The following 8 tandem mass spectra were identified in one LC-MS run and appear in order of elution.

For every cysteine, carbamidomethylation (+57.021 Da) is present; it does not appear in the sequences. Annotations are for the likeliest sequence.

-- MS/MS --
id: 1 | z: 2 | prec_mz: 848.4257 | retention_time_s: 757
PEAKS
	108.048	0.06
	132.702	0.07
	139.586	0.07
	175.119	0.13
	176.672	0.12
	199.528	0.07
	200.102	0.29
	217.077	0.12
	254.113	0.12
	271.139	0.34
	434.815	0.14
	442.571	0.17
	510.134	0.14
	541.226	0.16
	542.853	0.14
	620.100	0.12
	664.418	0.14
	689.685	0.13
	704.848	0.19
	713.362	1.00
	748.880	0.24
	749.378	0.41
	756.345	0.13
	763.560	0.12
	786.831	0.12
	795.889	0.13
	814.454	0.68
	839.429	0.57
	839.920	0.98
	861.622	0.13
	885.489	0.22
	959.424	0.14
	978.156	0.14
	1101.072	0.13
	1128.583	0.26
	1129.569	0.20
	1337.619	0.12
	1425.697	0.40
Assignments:
175.119,y(1)
814.454,y(7)
885.489,y(8)
1128.583,y(10)
1425.697,y(13)
713.362,y(13)++
748.880,y(14)++
200.102,b(2)
271.139,b(3)
704.848,y(13)-NH3++
254.113,b(3)-NH3
839.429,p-H2O++
839.920,p-NH3++
541.226,internal PAENE
749.378,y(14)++ 13C
Shortlist: {"QAAPAENEAPQTQGKR": "90%"}
Precursor neutral mass: 1694.837 Da

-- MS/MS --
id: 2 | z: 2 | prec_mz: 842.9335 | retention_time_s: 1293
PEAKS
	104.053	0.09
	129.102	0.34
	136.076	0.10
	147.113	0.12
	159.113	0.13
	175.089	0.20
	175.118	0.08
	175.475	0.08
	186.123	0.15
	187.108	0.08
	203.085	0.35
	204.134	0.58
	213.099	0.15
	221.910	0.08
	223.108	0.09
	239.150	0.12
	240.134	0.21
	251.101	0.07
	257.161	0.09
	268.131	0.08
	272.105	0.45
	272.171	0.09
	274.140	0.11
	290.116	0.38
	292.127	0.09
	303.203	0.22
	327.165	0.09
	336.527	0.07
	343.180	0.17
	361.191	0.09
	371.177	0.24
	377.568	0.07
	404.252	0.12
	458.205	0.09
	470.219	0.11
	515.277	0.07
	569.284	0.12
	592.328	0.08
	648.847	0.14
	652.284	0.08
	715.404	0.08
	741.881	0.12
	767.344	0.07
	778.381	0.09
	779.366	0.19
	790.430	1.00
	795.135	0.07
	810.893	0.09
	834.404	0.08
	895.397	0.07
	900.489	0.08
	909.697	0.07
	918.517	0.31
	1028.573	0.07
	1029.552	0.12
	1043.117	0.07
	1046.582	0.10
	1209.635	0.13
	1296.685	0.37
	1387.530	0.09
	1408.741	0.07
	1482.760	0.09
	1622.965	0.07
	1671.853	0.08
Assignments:
147.113,y(1)
204.134,y(2)
303.203,y(3)
404.252,y(4)
592.328,y(6)
790.430,y(8)
918.517,y(9)
1046.582,y(10)
1209.635,y(11)
1296.685,y(12)
648.847,y(12)++
1482.760,y(14)
741.881,y(14)++
203.085,b(2)
290.116,b(3)
767.344,b(7)
129.102,y(1)-H2O
186.123,y(2)-H2O
187.108,y(2)-NH3
1028.573,y(10)-H2O
1029.552,y(10)-NH3
515.277,y(10)-NH3++
272.105,b(3)-H2O
371.177,b(4)-H2O
458.205,b(5)-H2O
175.089,a(2)
834.404,p-NH3++
223.108,internal SY-CO
251.101,internal SY
257.161,internal QK
274.140,internal SVS
292.127,internal YQ
104.053,imm(M)
136.076,imm(Y)
Shortlist: {"MASVSYQKPTSTTVGK": "99%"}
Precursor neutral mass: 1683.852 Da

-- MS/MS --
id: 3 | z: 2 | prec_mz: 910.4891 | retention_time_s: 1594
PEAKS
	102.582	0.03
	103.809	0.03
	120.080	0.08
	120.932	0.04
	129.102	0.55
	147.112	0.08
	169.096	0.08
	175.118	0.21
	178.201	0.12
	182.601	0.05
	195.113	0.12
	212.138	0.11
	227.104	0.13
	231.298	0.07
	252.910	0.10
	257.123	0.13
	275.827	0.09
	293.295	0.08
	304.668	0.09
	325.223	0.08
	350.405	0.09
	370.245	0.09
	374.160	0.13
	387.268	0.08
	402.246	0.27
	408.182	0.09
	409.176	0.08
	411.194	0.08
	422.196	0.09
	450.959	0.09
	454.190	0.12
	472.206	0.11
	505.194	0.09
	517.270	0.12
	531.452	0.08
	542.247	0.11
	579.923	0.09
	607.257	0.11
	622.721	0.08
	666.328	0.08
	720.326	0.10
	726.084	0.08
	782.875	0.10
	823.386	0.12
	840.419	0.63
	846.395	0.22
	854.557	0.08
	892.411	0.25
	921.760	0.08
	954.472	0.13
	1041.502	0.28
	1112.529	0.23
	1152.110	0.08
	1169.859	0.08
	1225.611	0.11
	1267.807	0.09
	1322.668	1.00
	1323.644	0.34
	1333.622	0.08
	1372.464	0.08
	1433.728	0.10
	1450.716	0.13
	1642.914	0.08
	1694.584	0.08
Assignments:
175.118,y(1)
402.246,y(3)
517.270,y(4)
840.419,y(7)
954.472,y(8)
1041.502,y(9)
1112.529,y(10)
1225.611,y(11)
1322.668,y(12)
1450.716,y(13)
370.245,b(3)
823.386,y(7)-NH3
1433.728,y(13)-NH3
472.206,internal EDLN
Shortlist: {"KIQQPLASNPPEDLNR": "99%"}
Precursor neutral mass: 1818.964 Da

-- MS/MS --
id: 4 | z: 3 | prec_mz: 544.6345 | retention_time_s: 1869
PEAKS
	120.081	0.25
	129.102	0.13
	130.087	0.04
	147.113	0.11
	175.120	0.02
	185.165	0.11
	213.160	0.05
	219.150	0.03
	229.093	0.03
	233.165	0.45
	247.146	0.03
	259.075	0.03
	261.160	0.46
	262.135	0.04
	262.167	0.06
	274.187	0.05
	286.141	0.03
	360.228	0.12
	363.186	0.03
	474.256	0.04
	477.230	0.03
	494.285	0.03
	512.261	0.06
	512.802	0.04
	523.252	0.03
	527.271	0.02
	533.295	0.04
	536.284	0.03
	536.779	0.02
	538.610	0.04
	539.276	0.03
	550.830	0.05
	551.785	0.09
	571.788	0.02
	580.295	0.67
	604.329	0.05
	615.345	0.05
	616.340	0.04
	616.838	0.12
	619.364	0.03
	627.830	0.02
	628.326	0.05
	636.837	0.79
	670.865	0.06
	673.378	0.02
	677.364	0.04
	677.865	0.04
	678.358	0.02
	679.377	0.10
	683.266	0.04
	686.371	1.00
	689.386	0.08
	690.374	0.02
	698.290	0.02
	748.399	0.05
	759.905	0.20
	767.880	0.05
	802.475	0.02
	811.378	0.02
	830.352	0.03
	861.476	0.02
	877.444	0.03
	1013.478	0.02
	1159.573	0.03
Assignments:
147.113,y(1)
363.186,y(3)
477.230,y(4)
551.785,y(11)++
1159.573,y(12)
580.295,y(12)++
636.837,y(13)++
686.371,y(14)++
759.905,y(15)++
261.160,b(2)
360.228,b(3)
129.102,y(1)-H2O
130.087,y(1)-NH3
627.830,y(13)-H2O++
628.326,y(13)-NH3++
677.364,b(14)-NH3++
233.165,a(2)
185.165,internal VI-CO
213.160,internal VI
219.150,internal FV-CO
247.146,internal FV
120.081,imm(F)
677.865,b(14)-NH3++ 13C
Shortlist: {"LFVIGGARQGGVNTDK": "99%"}
Precursor neutral mass: 1630.882 Da

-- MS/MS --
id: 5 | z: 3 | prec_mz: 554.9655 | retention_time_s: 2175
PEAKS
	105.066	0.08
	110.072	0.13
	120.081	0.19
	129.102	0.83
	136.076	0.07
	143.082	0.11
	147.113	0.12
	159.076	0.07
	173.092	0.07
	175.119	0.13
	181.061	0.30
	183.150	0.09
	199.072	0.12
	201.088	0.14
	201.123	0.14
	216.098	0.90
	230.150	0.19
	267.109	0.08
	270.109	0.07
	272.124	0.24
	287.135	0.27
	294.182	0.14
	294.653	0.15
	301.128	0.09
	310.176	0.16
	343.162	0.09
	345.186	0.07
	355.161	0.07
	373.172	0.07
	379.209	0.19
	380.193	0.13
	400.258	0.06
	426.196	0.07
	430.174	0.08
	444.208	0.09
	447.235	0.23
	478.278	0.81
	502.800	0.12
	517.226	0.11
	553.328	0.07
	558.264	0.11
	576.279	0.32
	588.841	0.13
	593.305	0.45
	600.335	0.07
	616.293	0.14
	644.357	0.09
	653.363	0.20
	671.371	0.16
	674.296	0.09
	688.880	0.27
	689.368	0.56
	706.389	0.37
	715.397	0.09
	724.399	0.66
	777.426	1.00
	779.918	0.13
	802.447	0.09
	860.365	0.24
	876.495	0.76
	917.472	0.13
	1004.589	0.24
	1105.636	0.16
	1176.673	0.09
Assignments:
175.119,y(1)
379.209,y(3)
478.278,y(4)
593.305,y(5)
706.389,y(6)
777.426,y(7)
876.495,y(8)
1004.589,y(9)
502.800,y(9)++
1105.636,y(10)
1176.673,y(11)
588.841,y(11)++
653.363,y(12)++
688.880,y(13)++
724.399,y(14)++
216.098,b(2)
287.135,b(3)
576.279,y(5)-NH3
689.368,y(6)-NH3
345.186,y(6)-NH3++
644.357,y(12)-H2O++
715.397,y(14)-H2O++
779.918,y(15)-NH3++
199.072,b(2)-NH3
270.109,b(3)-NH3
143.082,internal AA
173.092,internal AT
201.088,internal AE
230.150,internal TK
272.124,internal AAE
343.162,internal AAEA
373.172,internal AEAT
400.258,internal ATKV
120.081,imm(F)
Shortlist: {"SQAAEATKVAIDVGFR": "99%"}
Precursor neutral mass: 1661.875 Da

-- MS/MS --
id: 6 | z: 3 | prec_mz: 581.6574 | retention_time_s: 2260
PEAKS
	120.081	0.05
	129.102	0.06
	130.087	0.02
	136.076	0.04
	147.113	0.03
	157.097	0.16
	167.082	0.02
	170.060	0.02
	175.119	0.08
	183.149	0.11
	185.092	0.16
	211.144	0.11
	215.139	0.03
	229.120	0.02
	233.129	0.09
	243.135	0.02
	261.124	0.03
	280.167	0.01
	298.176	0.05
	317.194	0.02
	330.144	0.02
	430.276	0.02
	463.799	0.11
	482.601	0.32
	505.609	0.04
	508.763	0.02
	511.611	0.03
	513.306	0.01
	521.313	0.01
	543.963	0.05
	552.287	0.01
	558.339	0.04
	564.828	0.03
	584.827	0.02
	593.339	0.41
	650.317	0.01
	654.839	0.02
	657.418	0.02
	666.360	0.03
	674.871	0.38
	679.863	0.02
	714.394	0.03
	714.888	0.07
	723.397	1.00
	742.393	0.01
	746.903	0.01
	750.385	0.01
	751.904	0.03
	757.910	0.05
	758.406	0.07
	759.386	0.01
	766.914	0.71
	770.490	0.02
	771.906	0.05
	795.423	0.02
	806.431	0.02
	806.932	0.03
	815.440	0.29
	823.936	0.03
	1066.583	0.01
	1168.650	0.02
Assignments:
175.119,y(1)
317.194,y(3)
430.276,y(4)
558.339,y(5)
770.490,y(7)
463.799,y(8)++
521.313,y(9)++
564.828,y(10)++
593.339,y(11)++
674.871,y(12)++
723.397,y(13)++
482.601,y(13)+++
766.914,y(14)++
511.611,y(14)+++
815.440,y(15)++
543.963,y(15)+++
211.144,b(2)
298.176,b(3)
1168.650,y(11)-NH3
584.827,y(11)-NH3++
666.360,y(12)-NH3++
714.394,y(13)-H2O++
714.888,y(13)-NH3++
757.910,y(14)-H2O++
758.406,y(14)-NH3++
806.431,y(15)-H2O++
806.932,y(15)-NH3++
280.167,b(3)-H2O
183.149,a(2)
157.097,internal PS-CO
167.082,internal PS-H2O
185.092,internal PS
233.129,internal PY-CO
261.124,internal PY
136.076,imm(Y)
Shortlist: {"LPSPYGSDRLVQLAAR": "99%"}
Precursor neutral mass: 1741.950 Da

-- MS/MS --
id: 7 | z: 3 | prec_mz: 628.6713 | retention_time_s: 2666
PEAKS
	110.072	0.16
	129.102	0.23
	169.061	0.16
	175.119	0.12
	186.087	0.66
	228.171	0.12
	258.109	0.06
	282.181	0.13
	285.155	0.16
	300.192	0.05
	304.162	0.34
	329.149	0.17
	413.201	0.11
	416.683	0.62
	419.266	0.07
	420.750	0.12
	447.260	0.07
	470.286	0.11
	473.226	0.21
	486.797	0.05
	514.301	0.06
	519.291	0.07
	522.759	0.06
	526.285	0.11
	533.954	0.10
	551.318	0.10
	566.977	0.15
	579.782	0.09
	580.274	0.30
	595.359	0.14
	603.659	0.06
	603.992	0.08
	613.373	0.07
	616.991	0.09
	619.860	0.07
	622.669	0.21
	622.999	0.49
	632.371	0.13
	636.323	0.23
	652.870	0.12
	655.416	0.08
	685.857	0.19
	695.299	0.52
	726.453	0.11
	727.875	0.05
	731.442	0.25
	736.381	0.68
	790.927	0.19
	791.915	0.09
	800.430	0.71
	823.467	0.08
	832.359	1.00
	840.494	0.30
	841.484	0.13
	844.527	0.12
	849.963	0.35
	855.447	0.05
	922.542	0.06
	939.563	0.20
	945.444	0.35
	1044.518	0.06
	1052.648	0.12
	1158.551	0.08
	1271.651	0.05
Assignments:
175.119,y(1)
304.162,y(2)
580.274,y(4)
695.299,y(5)
832.359,y(6)
416.683,y(6)++
945.444,y(7)
473.226,y(7)++
1044.518,y(8)
522.759,y(8)++
1158.551,y(9)
579.782,y(9)++
1271.651,y(10)
636.323,y(10)++
685.857,y(11)++
736.381,y(12)++
800.430,y(13)++
533.954,y(13)+++
849.963,y(14)++
566.977,y(14)+++
186.087,b(2)
285.155,b(3)
514.301,b(5)
613.373,b(6)
726.453,b(7)
840.494,b(8)
420.750,b(8)++
939.563,b(9)
470.286,b(9)++
1052.648,b(10)
595.359,b(11)++
652.870,b(12)++
790.927,b(14)++
855.447,b(15)++
727.875,y(12)-NH3++
791.915,y(13)-NH3++
169.061,b(2)-NH3
823.467,b(8)-NH3
922.542,b(9)-NH3
622.669,p-H2O+++
622.999,p-NH3+++
228.171,internal VK
110.072,imm(H)
Shortlist: {"GQVKTVLNVLHDFEER": "99%"}
Precursor neutral mass: 1882.992 Da

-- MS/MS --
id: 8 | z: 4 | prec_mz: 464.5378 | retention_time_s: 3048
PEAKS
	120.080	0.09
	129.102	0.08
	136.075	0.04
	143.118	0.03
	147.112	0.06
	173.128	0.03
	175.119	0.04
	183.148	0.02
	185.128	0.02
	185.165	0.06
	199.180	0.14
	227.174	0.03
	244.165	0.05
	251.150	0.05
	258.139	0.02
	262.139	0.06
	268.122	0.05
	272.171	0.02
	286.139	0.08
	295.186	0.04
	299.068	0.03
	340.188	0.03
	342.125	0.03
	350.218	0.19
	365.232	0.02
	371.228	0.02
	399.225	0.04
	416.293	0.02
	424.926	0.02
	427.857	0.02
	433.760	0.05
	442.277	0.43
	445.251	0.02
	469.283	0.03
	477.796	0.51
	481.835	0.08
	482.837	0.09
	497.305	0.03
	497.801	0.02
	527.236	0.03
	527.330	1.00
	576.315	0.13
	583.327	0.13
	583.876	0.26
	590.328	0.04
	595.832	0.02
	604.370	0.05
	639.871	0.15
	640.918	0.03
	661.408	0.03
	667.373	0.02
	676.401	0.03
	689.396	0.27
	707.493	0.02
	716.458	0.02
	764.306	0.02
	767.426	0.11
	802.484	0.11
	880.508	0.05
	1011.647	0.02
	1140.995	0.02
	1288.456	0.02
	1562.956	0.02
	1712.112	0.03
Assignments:
175.119,y(1)
442.277,y(7)++
295.186,y(7)+++
477.796,y(8)++
527.330,y(9)++
583.876,y(10)++
251.150,b(2)
350.218,b(3)
576.315,b(5)
689.396,b(6)
802.484,b(7)
433.760,y(7)-NH3++
469.283,y(8)-NH3++
661.408,a(6)
199.180,internal LL-CO
227.174,internal LL
340.188,internal PEL
Shortlist: {"LHVPELLVAPLQRLTR": "99%"}
Precursor neutral mass: 1854.122 Da

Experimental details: The spectra were recorded with HCD fragmentation. Origin: chemical peptide synthesis.